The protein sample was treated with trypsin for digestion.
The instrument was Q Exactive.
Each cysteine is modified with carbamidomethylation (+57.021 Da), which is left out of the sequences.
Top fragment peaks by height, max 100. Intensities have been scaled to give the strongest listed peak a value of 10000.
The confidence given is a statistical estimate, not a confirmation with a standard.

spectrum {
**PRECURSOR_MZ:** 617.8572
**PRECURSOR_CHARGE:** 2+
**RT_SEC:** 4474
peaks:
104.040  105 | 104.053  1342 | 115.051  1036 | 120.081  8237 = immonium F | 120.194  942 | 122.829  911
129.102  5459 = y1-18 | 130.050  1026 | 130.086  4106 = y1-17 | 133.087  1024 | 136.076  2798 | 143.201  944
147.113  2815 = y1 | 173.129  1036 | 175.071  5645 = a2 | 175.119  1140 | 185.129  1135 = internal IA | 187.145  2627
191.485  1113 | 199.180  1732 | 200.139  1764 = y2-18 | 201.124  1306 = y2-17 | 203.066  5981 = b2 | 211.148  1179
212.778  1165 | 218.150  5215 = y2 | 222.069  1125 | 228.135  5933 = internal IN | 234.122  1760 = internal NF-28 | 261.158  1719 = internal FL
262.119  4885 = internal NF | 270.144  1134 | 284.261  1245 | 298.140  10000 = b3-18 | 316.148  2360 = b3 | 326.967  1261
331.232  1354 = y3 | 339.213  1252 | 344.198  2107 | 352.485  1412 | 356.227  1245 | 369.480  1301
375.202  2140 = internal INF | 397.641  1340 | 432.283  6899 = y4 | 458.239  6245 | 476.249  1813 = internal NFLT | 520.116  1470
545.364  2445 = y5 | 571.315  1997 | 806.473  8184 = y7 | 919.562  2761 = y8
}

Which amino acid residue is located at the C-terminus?
That is lysine (K).

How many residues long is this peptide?
11 amino acid residues.

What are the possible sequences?
DSLINFLTIAK
Match confidence: high

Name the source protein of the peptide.
N-glycanase (FUT82_12725, A0AAE6IWY1, Treponema phagedenis), residues 110 to 120; it is shared, with other genes numbering 1.